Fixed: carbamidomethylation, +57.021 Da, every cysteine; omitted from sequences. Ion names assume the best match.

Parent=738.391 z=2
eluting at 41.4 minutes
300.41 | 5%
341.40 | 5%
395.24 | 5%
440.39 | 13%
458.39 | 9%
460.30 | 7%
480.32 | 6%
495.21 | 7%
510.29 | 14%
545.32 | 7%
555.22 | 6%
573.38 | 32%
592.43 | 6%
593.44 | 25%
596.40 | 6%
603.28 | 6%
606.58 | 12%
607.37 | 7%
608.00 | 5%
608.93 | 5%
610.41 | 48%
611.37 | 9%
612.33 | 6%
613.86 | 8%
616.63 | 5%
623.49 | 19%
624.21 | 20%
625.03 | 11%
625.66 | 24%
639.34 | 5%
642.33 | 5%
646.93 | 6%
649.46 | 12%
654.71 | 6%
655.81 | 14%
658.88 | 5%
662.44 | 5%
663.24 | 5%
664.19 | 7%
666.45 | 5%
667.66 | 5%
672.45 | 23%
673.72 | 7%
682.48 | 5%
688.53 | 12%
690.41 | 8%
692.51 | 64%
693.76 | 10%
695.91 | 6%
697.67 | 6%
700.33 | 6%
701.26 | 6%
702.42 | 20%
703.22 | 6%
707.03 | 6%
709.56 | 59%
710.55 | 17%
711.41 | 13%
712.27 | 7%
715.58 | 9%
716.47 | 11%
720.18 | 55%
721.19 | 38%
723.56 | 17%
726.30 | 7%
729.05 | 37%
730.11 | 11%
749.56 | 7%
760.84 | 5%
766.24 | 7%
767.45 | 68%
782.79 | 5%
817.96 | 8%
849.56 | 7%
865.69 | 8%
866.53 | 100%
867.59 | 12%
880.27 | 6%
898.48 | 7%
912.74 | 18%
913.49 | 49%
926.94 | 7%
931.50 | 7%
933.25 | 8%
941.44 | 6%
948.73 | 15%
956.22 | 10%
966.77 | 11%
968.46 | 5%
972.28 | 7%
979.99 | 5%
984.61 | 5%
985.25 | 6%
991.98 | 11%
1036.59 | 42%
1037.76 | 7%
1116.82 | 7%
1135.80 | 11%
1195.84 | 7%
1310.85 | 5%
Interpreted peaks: 395.24: y(3), 510.29: y(4), 623.49: y(5), 767.45: y(7), 866.53: y(8), 1036.59: y(10), 1135.80: y(11), 341.40: b(3), 440.39: b(4), 610.41: b(6), 709.56: b(7), 966.77: b(10), 1195.84: b(12), 1310.85: b(13), 480.32: b(5)-NH3, 592.43: b(6)-H2O, 593.44: b(6)-NH3, 692.51: b(7)-NH3, 749.56: b(8)-NH3, 948.73: b(10)-H2O, 729.05: parent-H2O++, 611.37: b(6) isotope, 710.55: b(7) isotope, 867.59: y(8) isotope, 1037.76: y(10) isotope
Suggested sequence: LNIVGLVGSIDNDF - 0.99
Calculated mass: 1474.7668 Da | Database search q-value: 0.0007 | Protein: ATP-dependent 6-phosphofructokinase, muscle type (PFKM, P08237) | Measured neutral mass: 1474.767 Da

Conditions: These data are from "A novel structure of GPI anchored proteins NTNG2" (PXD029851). The analysed material came from Homo sapiens. Experimental condition: strain: Expi293F; material: purified protein from PI-PLC-released cell supernatant; genotype: transient expression of HA-NTNG2; extract: HA affinity purification, in-gel chymotrypsin digest. Proteins were proteolysed with chymotrypsin. Spectra were acquired on LTQ Orbitrap Velos. Fragment tolerance: 0.5 m/z.